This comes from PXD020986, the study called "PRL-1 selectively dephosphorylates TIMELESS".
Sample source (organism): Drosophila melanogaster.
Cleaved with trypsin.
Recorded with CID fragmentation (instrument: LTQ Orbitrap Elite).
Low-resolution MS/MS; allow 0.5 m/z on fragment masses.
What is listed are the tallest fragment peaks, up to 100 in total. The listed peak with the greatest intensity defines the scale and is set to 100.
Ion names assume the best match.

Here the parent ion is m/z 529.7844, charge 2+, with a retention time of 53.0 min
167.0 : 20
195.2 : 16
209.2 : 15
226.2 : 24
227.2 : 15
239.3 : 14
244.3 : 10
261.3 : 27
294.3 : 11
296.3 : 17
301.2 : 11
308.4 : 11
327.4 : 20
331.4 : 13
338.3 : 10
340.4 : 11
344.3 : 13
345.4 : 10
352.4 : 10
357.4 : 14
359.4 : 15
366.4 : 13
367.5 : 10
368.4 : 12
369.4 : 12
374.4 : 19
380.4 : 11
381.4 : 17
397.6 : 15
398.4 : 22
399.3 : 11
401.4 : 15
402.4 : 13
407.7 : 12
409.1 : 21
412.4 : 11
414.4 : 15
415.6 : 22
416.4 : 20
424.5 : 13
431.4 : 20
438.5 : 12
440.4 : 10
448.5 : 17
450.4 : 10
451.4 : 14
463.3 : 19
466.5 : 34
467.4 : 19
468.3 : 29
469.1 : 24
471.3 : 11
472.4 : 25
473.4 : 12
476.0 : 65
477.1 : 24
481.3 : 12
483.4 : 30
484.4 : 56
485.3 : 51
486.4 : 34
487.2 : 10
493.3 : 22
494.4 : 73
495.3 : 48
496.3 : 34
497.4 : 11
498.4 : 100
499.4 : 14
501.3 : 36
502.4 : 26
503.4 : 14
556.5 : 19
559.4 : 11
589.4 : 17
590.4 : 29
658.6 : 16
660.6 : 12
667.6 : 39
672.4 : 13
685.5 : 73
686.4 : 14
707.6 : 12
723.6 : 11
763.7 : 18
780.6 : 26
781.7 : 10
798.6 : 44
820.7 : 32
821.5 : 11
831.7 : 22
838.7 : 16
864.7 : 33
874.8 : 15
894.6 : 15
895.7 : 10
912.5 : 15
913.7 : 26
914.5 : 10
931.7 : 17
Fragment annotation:
261.3 → y2 +NK
374.4 → y3 +L
763.7 → y6 +IFE
864.7 → y7 +T
195.2 → b1 +[+57.0215]-H
296.3 → b2 +T
556.5 → b4 +IF
685.5 → b5 +E
798.6 → b6 +L
912.5 → b7 +N
780.6 → b6-18
894.6 → b7-18
381.4 → a3
686.4 → b5+i
781.7 → b6-18+i
895.7 → b7-18+i
Likeliest peptide: [+57.0215]-HTIFELNK, possible, 50%; H[+57.0215]TIFELNK, unlikely, 30%; HTIFE[+57.0215]LNK, unlikely, 5%
Precursor neutral mass: 1057.554 Da